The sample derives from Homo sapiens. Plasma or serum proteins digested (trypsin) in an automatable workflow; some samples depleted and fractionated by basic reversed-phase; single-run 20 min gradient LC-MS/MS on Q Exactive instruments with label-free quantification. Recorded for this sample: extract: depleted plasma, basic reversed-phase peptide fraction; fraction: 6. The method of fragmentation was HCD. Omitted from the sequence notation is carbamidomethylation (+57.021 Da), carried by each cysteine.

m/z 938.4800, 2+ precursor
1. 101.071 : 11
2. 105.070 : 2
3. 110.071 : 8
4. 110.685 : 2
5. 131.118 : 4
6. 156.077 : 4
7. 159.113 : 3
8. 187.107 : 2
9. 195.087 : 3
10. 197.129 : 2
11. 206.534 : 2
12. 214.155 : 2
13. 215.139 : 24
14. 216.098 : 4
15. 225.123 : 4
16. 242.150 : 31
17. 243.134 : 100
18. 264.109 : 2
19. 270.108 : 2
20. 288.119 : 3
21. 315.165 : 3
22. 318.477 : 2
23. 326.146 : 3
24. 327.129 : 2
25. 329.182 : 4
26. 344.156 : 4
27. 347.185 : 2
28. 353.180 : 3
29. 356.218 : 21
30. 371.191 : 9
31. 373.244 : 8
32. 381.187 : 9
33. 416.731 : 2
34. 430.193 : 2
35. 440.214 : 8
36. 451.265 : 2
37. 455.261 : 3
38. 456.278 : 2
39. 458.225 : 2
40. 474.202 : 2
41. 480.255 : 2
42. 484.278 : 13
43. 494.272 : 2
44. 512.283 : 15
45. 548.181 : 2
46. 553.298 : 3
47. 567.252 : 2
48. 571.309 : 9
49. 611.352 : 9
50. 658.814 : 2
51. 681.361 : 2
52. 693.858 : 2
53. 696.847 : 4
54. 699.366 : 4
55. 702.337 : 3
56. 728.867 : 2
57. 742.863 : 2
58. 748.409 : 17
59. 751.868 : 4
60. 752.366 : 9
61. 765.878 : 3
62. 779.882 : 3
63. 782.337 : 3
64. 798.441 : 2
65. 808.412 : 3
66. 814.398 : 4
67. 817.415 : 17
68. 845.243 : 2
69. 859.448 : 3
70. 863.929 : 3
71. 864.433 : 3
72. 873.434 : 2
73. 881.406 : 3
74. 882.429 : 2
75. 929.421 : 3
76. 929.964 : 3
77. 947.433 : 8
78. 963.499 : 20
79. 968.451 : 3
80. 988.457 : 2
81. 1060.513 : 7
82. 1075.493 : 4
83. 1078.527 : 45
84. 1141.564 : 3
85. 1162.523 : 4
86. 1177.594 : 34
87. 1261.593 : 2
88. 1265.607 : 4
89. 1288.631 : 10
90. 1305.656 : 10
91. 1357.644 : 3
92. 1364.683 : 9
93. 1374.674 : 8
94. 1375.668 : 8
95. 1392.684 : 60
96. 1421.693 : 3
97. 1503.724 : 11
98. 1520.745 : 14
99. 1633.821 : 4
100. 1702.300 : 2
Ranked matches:
* LEIQSQVDSQHVGHSVL, probability 99%
Mods: none; Monoisotopic mass: 1874.9486 Da; Precursor mass error: -1.7 ppm; Explained intensity: 84%; Source protein: Apolipoprotein B-100 (APOB, P04114); Protein positions: 2986-3002; Neutral mass: 1874.945 Da; Order not shown by the fragments: L1-E2, S9-Q10, S15-L17
Peak identities: 455.261 y4 | 512.283 y5 | 611.352 y6 | 748.409 y7 | 963.499 y9 | 1078.527 y10 | 1177.594 y11 | 1305.656 y12 | 1392.684 y13 | 696.847 y13++ | 1520.745 y14 | 1633.821 y15 | 817.415 y15++ | 243.134 b2 | 356.218 b3 | 484.278 b4 | 571.309 b5 | 699.366 b6 | 798.441 b7 | 1265.607 b11 | 1364.683 b12 | 1421.693 b13 | 779.882 b14++ | 494.272 y5-H2O | 859.448 y8-NH3 | 1060.513 y10-H2O | 1288.631 y12-NH3 | 1374.674 y13-H2O | 1375.668 y13-NH3 | 1503.724 y14-NH3 | 751.868 y14-H2O++ | 752.366 y14-NH3++ | 808.412 y15-H2O++ | 873.434 y16-NH3++ | 225.123 b2-H2O | 553.298 b5-H2O | 681.361 b6-H2O | 814.398 b15-H2O++ | 863.929 b16-H2O++ | 215.139 a2 | 456.278 a4 | 929.964 p-NH3++ | 159.113 int(SV-CO) | 187.107 int(SV) | 195.087 int(GH) | 214.155 int(IQ-CO) | 216.098 int(QS) | 242.150 int(IQ) | 315.165 int(SQV) | 326.146 int(QSQ-H2O) | 329.182 int(IQS) | 344.156 int(QSQ) | 353.180 int(EIQ-H2O) | 371.191 int(EIQ) | 381.187 int(VGHS) | 430.193 int(SQVD) | 458.225 int(EIQS) | 101.071 immonium Q | 110.071 immonium H | 864.433 b16-H2O++ iso1